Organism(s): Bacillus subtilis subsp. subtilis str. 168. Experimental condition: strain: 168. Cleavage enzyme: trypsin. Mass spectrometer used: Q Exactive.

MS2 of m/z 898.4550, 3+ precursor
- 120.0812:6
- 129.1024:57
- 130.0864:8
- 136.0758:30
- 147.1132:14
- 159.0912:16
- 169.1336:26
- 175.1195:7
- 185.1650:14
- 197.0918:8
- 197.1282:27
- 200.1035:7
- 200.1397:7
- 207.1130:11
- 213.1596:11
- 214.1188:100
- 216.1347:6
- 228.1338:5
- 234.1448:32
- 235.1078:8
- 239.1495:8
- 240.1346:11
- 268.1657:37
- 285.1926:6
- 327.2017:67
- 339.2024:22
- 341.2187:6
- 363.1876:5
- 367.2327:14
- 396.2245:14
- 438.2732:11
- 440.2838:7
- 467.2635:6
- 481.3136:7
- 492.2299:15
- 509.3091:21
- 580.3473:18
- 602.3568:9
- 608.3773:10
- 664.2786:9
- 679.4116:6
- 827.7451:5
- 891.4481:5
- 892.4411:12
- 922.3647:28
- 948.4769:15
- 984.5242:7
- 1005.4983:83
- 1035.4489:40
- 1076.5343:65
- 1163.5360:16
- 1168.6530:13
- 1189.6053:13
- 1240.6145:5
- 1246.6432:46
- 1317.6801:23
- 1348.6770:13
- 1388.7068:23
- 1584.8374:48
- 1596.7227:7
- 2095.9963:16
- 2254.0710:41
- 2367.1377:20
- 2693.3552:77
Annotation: 147.1132: y1 +K, 234.1448: y2 +S, 363.1876: y3 +E, 492.2299: y4 +E, 664.2786: y6 +GD, 922.3647: y8 +EE, 1035.4489: y9 +I, 1163.5360: y10 +K, 1596.7227: y14, 2095.9963: y18, 2254.0710: y20 +SA, 2367.1377: y21 +L, 1240.6145: y22++ +L, 214.1188: b2 +VN, 327.2017: b3 +L, 440.2838: b4 +L, 984.5242: b9, 1168.6530: b11 +IA, 129.1024: y1-H2O, 130.0864: y1-NH3, 216.1347: y2-H2O, 197.0918: b2-NH3, 509.3091: b5-H2O, 580.3473: b6-H2O, 892.4411: prec-H2O+++, 2693.3552: prec, 200.1035: int. AQ, 200.1397: int. AK, 207.1130: int. AY-CO, 228.1338: int. NL, 235.1078: int. AY, 341.2187: int. NLL, 136.0758: imm Y
Ranked matches: {"VNLLSAKEEIAYAQKIEEGDEESK": 0.99}
PTMs: none; Formula: C116H189N29O44; Monoisotopic mass: 2692.3443 Da; Precursor mass error: -0.4 ppm; Source protein: RNA polymerase sigma factor SigA (sigA, P06224); Residues: 112-135; Precursor neutral mass: 2692.343 Da